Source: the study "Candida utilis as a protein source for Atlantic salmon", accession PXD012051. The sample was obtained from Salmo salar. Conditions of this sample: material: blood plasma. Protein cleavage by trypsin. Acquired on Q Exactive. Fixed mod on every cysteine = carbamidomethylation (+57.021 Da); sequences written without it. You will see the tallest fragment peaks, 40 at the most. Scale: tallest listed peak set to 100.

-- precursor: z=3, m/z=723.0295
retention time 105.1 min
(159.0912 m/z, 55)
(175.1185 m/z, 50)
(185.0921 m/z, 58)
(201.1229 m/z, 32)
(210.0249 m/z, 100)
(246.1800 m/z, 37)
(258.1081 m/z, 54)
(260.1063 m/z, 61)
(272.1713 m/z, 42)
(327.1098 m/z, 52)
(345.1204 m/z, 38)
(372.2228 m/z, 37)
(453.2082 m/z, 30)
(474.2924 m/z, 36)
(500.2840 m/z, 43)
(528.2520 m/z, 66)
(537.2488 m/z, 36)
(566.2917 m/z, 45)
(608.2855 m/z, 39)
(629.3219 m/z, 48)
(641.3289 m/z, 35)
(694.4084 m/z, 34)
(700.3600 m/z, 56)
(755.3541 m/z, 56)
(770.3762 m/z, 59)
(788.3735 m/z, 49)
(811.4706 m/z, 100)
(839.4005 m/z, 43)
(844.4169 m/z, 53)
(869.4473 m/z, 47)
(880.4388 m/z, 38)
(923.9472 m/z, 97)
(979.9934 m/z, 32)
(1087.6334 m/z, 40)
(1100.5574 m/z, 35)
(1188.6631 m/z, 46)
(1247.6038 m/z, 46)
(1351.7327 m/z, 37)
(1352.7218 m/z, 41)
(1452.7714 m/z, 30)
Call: AADPSCLTYTYLSHIDIVK
Probability correct: 90%
Precursor mass error: -0.0 ppm; Bond coverage: 8 of 18; Taxon: Salmo salar; Measured neutral mass: 2166.067 Da; Order not shown by the fragments: A1-D3, P4-L7, Y11-L12, S13-I15, D16-I17, V18-K19
Peak identities:
- y2, 246.1800
- b3, 258.1081
- y4, 474.2924
- y7, 811.4706
- y9, 1087.6334
- y10, 1188.6631
- y11, 1351.7327
- y12, 1452.7714